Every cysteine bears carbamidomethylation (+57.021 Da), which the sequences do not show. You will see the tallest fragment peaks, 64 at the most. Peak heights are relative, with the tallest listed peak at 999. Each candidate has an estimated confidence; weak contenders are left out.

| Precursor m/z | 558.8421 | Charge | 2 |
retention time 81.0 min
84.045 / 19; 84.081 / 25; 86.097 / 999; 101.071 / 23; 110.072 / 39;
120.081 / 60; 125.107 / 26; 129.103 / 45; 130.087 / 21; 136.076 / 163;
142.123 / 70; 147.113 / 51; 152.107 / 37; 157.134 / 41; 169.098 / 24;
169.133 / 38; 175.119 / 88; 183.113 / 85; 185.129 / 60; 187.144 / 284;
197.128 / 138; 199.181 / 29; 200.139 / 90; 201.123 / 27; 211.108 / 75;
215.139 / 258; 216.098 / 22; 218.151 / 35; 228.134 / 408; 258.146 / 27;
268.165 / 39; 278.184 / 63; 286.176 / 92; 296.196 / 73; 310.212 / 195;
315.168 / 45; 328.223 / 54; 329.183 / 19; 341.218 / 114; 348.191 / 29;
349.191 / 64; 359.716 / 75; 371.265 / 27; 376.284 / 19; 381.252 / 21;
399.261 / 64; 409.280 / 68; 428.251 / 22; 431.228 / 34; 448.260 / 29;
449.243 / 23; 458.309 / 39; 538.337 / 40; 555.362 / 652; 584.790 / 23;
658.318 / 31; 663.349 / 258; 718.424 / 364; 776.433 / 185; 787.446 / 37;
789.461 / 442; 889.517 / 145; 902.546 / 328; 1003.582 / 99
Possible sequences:
  LTLAYPAVLR - 0.99
Modified residues: none
Formula: C53H89N13O13
Mass error: -0.6 ppm
Intensity explained: 65%
Measured neutral mass: 1115.670 Da
Ion assignments:
84.045 / 19 ?; 84.081 / 25 ?; 86.097 / 999 immonium L/I; 101.071 / 23 ?; 110.072 / 39 ?;
120.081 / 60 ?; 125.107 / 26 ?; 129.103 / 45 ?; 130.087 / 21 ?; 136.076 / 163 immonium Y;
142.123 / 70 ?; 147.113 / 51 ?; 152.107 / 37 ?; 157.134 / 41 int(LA-CO); 169.098 / 24 int(PA);
169.133 / 38 ?; 175.119 / 88 y1; 183.113 / 85 ?; 185.129 / 60 int(LA); 187.144 / 284 a2;
197.128 / 138 b2-H2O; 199.181 / 29 ?; 200.139 / 90 ?; 201.123 / 27 ?; 211.108 / 75 ?;
215.139 / 258 b2; 216.098 / 22 ?; 218.151 / 35 ?; 228.134 / 408 ?; 258.146 / 27 ?;
268.165 / 39 int(PAV); 278.184 / 63 y5 2+; 286.176 / 92 int(TLA); 296.196 / 73 ?; 310.212 / 195 b3-H2O;
315.168 / 45 ?; 328.223 / 54 b3; 329.183 / 19 ?; 341.218 / 114 ?; 348.191 / 29 int(LAY);
349.191 / 64 ?; 359.716 / 75 y6 2+; 371.265 / 27 a4; 376.284 / 19 ?; 381.252 / 21 b4-H2O;
399.261 / 64 b4; 409.280 / 68 ?; 428.251 / 22 ?; 431.228 / 34 int(YPAV); 448.260 / 29 ?;
449.243 / 23 int(TLAY); 458.309 / 39 y4; 538.337 / 40 y5-NH3; 555.362 / 652 y5; 584.790 / 23 ?;
658.318 / 31 ?; 663.349 / 258 ?; 718.424 / 364 y6; 776.433 / 185 ?; 787.446 / 37 ?;
789.461 / 442 y7; 889.517 / 145 ?; 902.546 / 328 y8; 1003.582 / 99 ?

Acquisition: The origin of the sample is Methylocystis hydrogenophila. Sample details: strain: SC2; material: cells. Proteolysis was carried out with trypsin. The data come from Q Exactive.